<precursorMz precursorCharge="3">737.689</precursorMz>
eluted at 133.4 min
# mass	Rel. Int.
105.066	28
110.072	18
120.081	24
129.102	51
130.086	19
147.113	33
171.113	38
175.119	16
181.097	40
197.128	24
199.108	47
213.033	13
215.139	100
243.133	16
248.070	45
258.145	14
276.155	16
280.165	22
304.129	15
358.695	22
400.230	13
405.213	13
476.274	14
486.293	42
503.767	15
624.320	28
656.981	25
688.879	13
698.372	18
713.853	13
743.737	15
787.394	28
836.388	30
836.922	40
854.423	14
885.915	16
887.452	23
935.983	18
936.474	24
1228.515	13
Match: ELPTVTTNVQNS[Phospho]QDKSIEK
Posterior probability: 70%
Other candidates: ELPTVT[Phospho]TNVQNSQDKSIEK (confidence 10%); ELPTVTTNVQNSQDKS[Phospho]IEK (confidence 10%)
Organism: Homo sapiens
Peak annotations for the first candidate: a2 215.139; y1-H2O 129.102; y15-H3PO4^2 836.922; y1 147.113; y14^2 836.388; y14-H3PO4^2 787.394; y17^3 656.981; y16-H3PO4^2 887.452; y1-NH3 130.086; y17-H3PO4^2 935.983; b2 243.133; y15^2 885.915; y2 276.155; y4 476.274; y2-H2O 258.145

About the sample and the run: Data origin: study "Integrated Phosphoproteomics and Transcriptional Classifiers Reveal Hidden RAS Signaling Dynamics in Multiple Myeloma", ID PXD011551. Sample origin: Homo sapiens. Conditions of this sample: health: multiple myeloma; strain: MM.1S; extract: phosphopeptide enrichment (Fe3+-IMAC). Protease for the digest: trypsin. Acquisition details: instrument Q Exactive Plus, fragmentation HCD.